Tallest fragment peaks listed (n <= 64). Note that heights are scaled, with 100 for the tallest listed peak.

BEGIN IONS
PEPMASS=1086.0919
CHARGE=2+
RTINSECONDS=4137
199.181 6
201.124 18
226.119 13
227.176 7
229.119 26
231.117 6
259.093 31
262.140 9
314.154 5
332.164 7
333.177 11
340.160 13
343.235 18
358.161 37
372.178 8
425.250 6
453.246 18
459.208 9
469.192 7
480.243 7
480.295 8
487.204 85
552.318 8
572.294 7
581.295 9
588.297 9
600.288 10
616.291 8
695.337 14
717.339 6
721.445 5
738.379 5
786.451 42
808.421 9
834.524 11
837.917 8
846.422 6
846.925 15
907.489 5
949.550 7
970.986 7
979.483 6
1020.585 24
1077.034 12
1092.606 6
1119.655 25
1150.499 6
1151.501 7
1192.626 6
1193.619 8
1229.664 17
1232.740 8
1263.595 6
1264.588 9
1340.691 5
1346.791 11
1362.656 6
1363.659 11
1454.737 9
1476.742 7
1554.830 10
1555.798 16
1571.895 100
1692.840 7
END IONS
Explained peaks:
m/z 343.235: y3
m/z 480.295: y4
m/z 721.445: y6
m/z 834.524: y7
m/z 949.550: y8
m/z 1020.585: y9
m/z 1119.655: y10
m/z 1232.740: y11
m/z 1346.791: y12
m/z 1571.895: y14
m/z 786.451: y14^2
m/z 229.119: b2
m/z 358.161: b3
m/z 487.204: b4
m/z 600.288: b5
m/z 469.192: b4-H2O
m/z 201.124: a2
m/z 459.208: a4
m/z 572.294: a5
m/z 226.119: int. PQ
m/z 259.093: int. EE
m/z 340.160: int. PQN
m/z 372.178: int. LEE
m/z 453.246: int. IPQN
m/z 552.318: int. PQNIV
Suggested sequence: DLEEIPQNIVADLQIHPVK, 99%
Mods: none | Calculated monoisotopic mass: 2170.1634 Da | Precursor error: +2.7 ppm | Bond coverage: 13 of 18 | Species: Photorhabdus laumondii | Measured neutral mass: 2170.169 Da
Likely co-fragmented peptide: MVTFHTNFGDIVINTFADK [z=2] - b2 231.117, y2 262.140, b3 332.164, y3 333.177, y4 480.243, y5 581.295, b5 616.291, y6 695.337, b6 717.339, y7 808.421, y8 907.489, b10 1150.499, y11 1192.626, b11 1263.595, b12 1362.656

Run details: Sample species: Photorhabdus laumondii. The digestion used trypsin. Spectra were acquired on Q Exactive.